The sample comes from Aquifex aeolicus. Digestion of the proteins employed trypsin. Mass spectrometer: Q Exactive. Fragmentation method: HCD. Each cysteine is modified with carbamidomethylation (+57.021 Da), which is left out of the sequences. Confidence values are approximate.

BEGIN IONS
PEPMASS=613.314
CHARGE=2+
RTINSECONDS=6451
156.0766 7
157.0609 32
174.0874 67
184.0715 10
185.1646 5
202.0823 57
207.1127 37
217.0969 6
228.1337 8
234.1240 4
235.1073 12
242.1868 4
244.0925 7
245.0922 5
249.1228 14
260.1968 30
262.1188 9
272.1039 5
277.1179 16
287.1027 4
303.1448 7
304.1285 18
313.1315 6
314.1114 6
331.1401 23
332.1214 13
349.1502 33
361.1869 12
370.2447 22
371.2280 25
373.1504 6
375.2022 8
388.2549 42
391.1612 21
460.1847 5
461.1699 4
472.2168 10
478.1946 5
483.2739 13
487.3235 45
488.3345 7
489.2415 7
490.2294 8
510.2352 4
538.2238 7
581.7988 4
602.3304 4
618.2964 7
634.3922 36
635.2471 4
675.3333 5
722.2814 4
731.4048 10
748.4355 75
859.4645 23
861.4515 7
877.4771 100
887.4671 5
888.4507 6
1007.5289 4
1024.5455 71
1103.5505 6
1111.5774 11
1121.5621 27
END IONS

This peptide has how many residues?
A total of 10 residues.

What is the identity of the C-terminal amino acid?
The residue is lysine (K).

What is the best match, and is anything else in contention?
NSFENFVQLK [99%]

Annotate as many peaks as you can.
y7 = 877.4771, y6 = 748.4355, y8 = 1024.5455, a2 = 174.0874, b2 = 202.0823, y4 = 487.3235, y3 = 388.2549, int. SF-CO = 207.1127, y5 = 634.3922, b3 = 349.1502, y2 = 260.1968, y3-NH3 = 371.2280, y7-H2O = 859.4645, b3-H2O = 331.1401, y3-H2O = 370.2447, int. FEN = 391.1612, int. FE = 277.1179, int. FE-CO = 249.1228, b3-NH3 = 332.1214, int. SF = 235.1073, int. NFV = 361.1869, y9 = 1111.5774, b2-H2O = 184.0715, y6-NH3 = 731.4048, int. NF = 262.1188, int. FVQ = 375.2022, int. VQ = 228.1337, int. ENFV = 490.2294, int. EN = 244.0925, int. NFVQ = 489.2415, int. FEN-H2O = 373.1504, int. SF-H2O = 217.0969, b4-H2O = 460.1847, b4 = 478.1946, b6-NH3 = 722.2814, int. NF-CO = 234.1240, b4-NH3 = 461.1699, y2-H2O = 242.1868

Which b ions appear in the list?
b2, b3 and b4.

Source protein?
DNA-directed RNA polymerase subunit beta (rpoB, O67762), residues 29 to 38.